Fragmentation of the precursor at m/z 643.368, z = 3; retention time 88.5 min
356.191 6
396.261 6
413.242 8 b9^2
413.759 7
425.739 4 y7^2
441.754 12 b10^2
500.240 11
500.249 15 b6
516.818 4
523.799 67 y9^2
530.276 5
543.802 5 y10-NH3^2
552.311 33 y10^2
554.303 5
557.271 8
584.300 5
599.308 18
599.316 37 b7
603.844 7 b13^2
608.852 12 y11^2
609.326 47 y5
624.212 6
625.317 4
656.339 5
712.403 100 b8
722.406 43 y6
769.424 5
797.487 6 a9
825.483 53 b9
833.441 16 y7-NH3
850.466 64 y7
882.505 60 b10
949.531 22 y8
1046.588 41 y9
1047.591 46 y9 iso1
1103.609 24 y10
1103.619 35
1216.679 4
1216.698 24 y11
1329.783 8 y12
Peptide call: KDGGAAVLLGPVQLADYLK
Estimated confidence: high, 99%
Modifications: none; Neutral mass: 1927.082 Da; Order not fixed by the main ion series: K1-A6, A15-K19

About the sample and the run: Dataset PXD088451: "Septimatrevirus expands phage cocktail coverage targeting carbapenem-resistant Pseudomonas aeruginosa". Septimatrevirus and Pbunavirus phages were isolated and characterized for host range against carbapenem-resistant Pseudomonas aeruginosa, cytotoxicity and cocktail stability. Proteomics was used to characterize a purified phage preparation (virion proteins); a single run is deposited. Digested with trypsin. Instrument: timsTOF HT.